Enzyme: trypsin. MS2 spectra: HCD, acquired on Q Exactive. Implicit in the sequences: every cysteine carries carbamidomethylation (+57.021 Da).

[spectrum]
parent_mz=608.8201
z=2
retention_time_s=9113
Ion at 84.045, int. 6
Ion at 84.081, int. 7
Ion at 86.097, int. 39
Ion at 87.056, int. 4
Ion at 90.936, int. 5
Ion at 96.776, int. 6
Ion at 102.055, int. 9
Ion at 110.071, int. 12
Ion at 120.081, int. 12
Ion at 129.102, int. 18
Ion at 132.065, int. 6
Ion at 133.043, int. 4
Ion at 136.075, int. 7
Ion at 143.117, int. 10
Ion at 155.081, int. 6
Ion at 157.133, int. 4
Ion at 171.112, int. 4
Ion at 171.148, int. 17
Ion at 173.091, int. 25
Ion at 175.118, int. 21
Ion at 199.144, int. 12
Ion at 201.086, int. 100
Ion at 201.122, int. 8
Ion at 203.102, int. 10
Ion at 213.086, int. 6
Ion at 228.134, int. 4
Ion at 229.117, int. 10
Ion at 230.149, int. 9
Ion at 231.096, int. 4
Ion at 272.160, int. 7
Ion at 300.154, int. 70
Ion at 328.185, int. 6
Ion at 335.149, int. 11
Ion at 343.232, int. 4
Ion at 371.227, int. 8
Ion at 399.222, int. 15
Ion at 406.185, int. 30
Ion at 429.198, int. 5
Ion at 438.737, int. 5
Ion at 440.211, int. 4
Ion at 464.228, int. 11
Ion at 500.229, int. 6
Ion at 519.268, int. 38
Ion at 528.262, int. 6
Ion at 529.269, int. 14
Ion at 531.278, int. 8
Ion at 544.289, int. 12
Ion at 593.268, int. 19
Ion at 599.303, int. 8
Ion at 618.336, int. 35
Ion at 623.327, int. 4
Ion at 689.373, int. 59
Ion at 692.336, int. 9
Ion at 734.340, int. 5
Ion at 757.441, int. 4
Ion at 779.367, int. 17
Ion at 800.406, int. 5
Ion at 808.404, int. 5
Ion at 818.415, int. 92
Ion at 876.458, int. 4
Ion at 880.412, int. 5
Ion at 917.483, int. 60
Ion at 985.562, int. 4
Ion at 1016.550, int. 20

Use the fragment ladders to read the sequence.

The precursor's neutral mass is 1215.626 Da, given m/z 608.8201 and charge 2+.

Here is the y series, read from the C-terminus and starting from water plus a proton (19.018):
y1 175.118: +156.100 = R
y2 335.149: +160.031 = C(+57.02)
y3 406.185: +71.036 = A
y4 519.268: +113.083 = L/I
y5 618.336: +99.068 = V
y6 689.373: +71.037 = A
y7 818.415: +129.042 = E
y8 917.483: +99.068 = V
y9 1016.550: +99.067 = V
Between the last y ion and the whole peptide (MH+): 200.08 = tentatively A + E, order unknown

The b ions, taken from the N-terminus, build up from a proton (1.007):
b2 201.086: +200.079 = tentatively A + E, order unknown
b3 300.154: +99.068 = V
b4 399.222: +99.068 = V
b5 528.262: +129.040 = E
b6 599.303: +71.041 = A

So far the sequence reads (200.079 Da)VVEAVLACR, with masses in place of the unread parts. Mass does not tell L from I, so L stands for either.

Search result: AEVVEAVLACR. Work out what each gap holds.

200.079: AE, 200.080 by calculation
Peptide mass: 1215.628 Da (calculated).

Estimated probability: 0.99
Peak assignments: 175.118: y1; 335.149: y2; 406.185: y3; 519.268: y4; 618.336: y5; 689.373: y6; 818.415: y7; 917.483: y8; 1016.550: y9; 201.086: b2; 300.154: b3; 399.222: b4; 528.262: b5; 599.303: b6; 800.406: y7-18; 173.091: a2; 272.160: a3; 371.227: a4; 143.117: internal AV-28; 171.112: internal AV; 171.148: internal VV-28; 199.144: internal VV; 201.122: internal EV-28; 229.117: internal EV; 328.185: internal EVV; 84.045: immonium E-18; 86.097: immonium L/I; 102.055: immonium E; 133.043: immonium C(cam)
Looks chimeric with: TKLPDLNCTSVESAMR (3+, m/z 607.97): 230.149: b2; 343.232: b3; 464.228: y4; 593.268: y5; 692.336: y6; 779.367: y7; 880.412: y8